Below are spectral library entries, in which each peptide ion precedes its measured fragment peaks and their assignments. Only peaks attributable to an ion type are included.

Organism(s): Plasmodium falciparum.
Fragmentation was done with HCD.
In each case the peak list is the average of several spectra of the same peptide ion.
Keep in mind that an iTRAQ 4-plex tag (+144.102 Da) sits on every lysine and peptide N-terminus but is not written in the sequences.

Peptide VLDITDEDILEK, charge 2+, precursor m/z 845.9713
145.108;41 = whole tag
197.129;3 = int IT-H2O
199.071;2 = int TD-H2O
215.139;3 = int IT
216.182;15 = a(1)+
217.082;4 = int TD
243.134;3 = int LE
244.178;22 = b(1)+
245.077;4 = int DE
291.215;63 = y(1)+
312.156;2 = int DIT-H2O
330.166;2 = int DIT
342.203;2 = int LDI
357.263;9 = b(2)+
358.162;2 = int EDI
360.104;4 = int DED
402.248;13 = y(2)-H2O+
420.258;30 = y(2)+
461.152;8 = int TDED
472.290;100 = b(3)+
515.333;1 = y(3)-H2O+
533.343;33 = y(3)+
557.379;5 = a(4)+
585.374;16 = b(4)+
646.427;25 = y(4)+
668.412;4 = b(5)-H2O+
686.423;4 = b(5)+
761.455;9 = y(5)+
801.450;10 = b(6)+
872.487;3 = y(6)-H2O+
890.498;12 = y(6)+
930.493;4 = b(7)+
1005.525;9 = y(7)+
1045.519;15 = b(8)+
1088.562;2 = y(8)-H2O+
1106.571;19 = y(8)+
1158.604;4 = b(9)+
1219.656;10 = y(9)+
1334.683;8 = y(10)+
1447.769;8 = y(11)+
P(correct): 0.99

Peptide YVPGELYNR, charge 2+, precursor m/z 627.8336
127.087;2 = int PG-CO
136.076;12 = imm(Y)
145.109;64 = whole tag
155.082;4 = int PG
158.093;3 = y(1)-NH3+
175.119;15 = y(1)+
243.135;2 = int EL
272.136;6 = y(2)-NH3+
278.115;2 = int YN
280.178;15 = a(1)+
284.125;15 = int PGE
289.163;3 = y(2)+
300.156;3 = int GEL
308.174;54 = b(1)+
397.209;10 = int PGEL
407.242;11 = b(2)+
424.717;3 = y(7)++
435.200;3 = y(3)-NH3+
452.226;4 = y(3)+
548.284;2 = y(4)-NH3+
560.273;4 = int PGELY
565.311;16 = y(4)+
674.316;2 = int PGELYN
690.360;3 = b(5)+
694.353;2 = y(5)+
751.375;9 = y(6)+
803.446;2 = b(6)+
830.416;2 = y(7)-H2O+
831.404;10 = y(7)-NH3+
848.429;100 = y(7)+
930.474;2 = y(8)-NH3+
947.496;18 = y(8)+
P(correct): 0.99

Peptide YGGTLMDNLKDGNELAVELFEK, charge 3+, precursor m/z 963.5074
136.076;16 = imm(Y)
145.108;46 = whole tag
215.139;11 = int TL
243.134;11 = int EL
272.161;13 = int GTL
280.178;12 = a(1)+
291.216;100 = y(1)+
308.174;30 = b(1)+
402.248;20 = y(2)-H2O+
420.259;46 = y(2)+
422.216;21 = b(3)+
505.255;17 = b(4)-H2O+
523.263;27 = b(4)+
567.328;67 = y(3)+
618.339;15 = b(5)-H2O+
636.350;28 = b(5)+
680.411;47 = y(4)+
691.374;29 = b(10)++
748.888;60 = b(11)++
767.387;14 = b(6)+
777.400;10 = b(12)++
777.900;10 = b(12)++ isotope
809.455;48 = y(5)+
834.422;28 = b(13)++
882.414;37 = b(7)+
890.494;13 = y(13)++
898.942;76 = b(14)++
908.525;29 = y(6)+
955.482;44 = b(15)++
957.502;35 = prec-H2O+++
957.839;72 = prec-NH3+++
979.563;33 = y(7)+
991.002;63 = b(16)++
995.544;11 = y(15)-NH3++
996.457;13 = b(8)+
1004.059;38 = y(15)++
1040.537;22 = b(17)++
1061.566;17 = y(16)++
1092.653;12 = y(8)+
1105.055;27 = b(18)++
1109.547;11 = b(9)+
1127.093;14 = y(17)++
1127.591;24 = y(17)++ isotope
1161.604;13 = b(19)++
1183.627;12 = y(18)++
1291.175;22 = y(21)++
1392.747;14 = y(11)+
1393.763;14 = y(11)+ isotope
P(correct): 0.99

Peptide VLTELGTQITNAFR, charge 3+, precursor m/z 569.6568
101.071;19 = imm(Q)
145.109;21 = whole tag
158.093;21 = y(1)-NH3+
175.120;34 = y(1)+
212.104;11 = int TQ-H2O
230.114;13 = int TQ
244.178;19 = b(1)+
269.125;11 = int GTQ-H2O
287.136;12 = int GTQ
305.162;12 = y(2)-NH3+
322.189;11 = y(2)+
357.263;16 = b(2)+
393.226;15 = y(3)+
440.301;26 = b(3)-H2O+
458.311;15 = b(3)+
507.269;31 = y(4)+
559.360;10 = a(4)+
587.355;94 = b(4)+
608.317;100 = y(5)+
700.440;26 = b(5)+
721.402;59 = y(6)+
757.461;23 = b(6)+
832.435;15 = y(7)-NH3+
840.498;11 = b(7)-H2O+
849.461;20 = y(7)+
P(correct): 0.99